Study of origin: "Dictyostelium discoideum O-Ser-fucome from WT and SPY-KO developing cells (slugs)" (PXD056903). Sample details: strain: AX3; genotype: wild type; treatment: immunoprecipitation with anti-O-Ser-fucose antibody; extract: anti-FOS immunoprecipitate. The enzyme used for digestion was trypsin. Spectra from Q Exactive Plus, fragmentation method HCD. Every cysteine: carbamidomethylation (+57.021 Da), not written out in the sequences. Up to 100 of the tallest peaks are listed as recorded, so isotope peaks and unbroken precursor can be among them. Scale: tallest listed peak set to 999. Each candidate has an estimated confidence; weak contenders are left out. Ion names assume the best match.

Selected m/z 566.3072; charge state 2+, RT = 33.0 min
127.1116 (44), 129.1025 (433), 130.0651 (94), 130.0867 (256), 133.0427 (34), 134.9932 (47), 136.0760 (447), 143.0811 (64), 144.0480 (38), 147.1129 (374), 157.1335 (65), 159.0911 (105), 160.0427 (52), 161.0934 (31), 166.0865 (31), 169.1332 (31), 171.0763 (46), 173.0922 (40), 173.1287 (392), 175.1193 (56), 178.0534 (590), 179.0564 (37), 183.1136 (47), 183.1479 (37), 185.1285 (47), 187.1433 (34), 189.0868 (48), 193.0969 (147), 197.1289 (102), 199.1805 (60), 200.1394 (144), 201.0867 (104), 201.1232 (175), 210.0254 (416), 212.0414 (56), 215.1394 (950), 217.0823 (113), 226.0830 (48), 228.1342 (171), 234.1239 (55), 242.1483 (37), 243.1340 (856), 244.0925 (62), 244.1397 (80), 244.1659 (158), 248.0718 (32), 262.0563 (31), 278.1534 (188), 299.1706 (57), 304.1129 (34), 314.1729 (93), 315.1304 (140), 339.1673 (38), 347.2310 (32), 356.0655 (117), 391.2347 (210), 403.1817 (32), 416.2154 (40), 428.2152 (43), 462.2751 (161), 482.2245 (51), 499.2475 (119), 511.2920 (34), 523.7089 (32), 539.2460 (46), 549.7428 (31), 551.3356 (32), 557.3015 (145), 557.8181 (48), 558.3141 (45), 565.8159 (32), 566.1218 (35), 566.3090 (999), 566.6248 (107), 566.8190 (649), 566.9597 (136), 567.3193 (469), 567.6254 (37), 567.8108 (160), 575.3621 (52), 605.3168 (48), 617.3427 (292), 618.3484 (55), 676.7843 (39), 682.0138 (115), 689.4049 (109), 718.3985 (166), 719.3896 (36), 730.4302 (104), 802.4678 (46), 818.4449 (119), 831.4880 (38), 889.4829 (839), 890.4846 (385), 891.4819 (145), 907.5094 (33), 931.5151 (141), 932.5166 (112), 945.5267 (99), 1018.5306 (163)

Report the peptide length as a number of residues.
The peptide has 10 residues.

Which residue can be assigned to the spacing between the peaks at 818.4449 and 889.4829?
Subtraction gives 71.0380, which matches the residue mass of alanine (A) (71.0371).

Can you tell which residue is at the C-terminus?
Lysine (K)

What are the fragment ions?
  147.1129 y_1 +K
  278.1534 y_2 +M
  391.2347 y_3 +I
  462.2751 y_4 +A
  575.3621 y_5 +L
  689.4049 y_6 +N
  818.4449 y_7 +E
  889.4829 y_8 +A
  1018.5306 y_9 +E
  243.1340 b_2 +LE
  314.1729 b_3 +A
  129.1025 y_1-H2O
  130.0867 y_1-NH3
  539.2460 b_5-H2O
  215.1394 a_2
  557.3015 precursor-H2O++
  566.3090 precursor++
  299.1706 internal-NLA
  315.1304 internal-AEN
  428.2152 internal-AENL
  244.1397 b_2 isotope
  890.4846 y_8 isotope
  891.4819 y_8 2nd isotope

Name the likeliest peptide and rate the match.
#1 LEAENLAIMK	99%